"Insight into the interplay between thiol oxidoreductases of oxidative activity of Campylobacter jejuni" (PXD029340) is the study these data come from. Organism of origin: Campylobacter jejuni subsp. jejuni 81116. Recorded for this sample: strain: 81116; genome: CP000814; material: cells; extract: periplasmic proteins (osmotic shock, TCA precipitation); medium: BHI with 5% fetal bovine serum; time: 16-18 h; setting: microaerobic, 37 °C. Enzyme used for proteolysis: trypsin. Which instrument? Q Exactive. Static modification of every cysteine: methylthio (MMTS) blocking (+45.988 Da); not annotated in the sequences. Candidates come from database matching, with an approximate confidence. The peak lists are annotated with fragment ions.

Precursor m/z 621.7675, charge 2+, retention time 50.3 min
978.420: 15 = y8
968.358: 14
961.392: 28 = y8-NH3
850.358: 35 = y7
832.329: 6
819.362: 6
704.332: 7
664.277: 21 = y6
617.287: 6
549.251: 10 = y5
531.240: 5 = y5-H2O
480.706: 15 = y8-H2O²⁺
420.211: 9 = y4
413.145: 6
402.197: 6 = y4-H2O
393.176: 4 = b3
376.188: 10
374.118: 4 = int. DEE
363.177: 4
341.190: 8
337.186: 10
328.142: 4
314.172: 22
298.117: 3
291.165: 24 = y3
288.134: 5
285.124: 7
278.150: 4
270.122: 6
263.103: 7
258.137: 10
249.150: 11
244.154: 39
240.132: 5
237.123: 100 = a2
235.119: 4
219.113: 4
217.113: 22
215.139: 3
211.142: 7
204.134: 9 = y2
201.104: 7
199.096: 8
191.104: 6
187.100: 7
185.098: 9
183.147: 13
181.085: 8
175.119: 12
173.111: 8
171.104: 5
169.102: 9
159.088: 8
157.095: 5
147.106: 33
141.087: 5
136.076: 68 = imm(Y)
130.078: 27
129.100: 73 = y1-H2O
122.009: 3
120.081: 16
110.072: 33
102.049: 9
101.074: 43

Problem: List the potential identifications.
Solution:
1. TYQWDEESGK: 99%

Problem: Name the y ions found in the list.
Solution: y2, y3, y4, y5, y6, y7 and y8.

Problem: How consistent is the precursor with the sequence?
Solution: The deviation from the calculated m/z of 621.7673 is +0.3 ppm.

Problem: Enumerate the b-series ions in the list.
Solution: b3.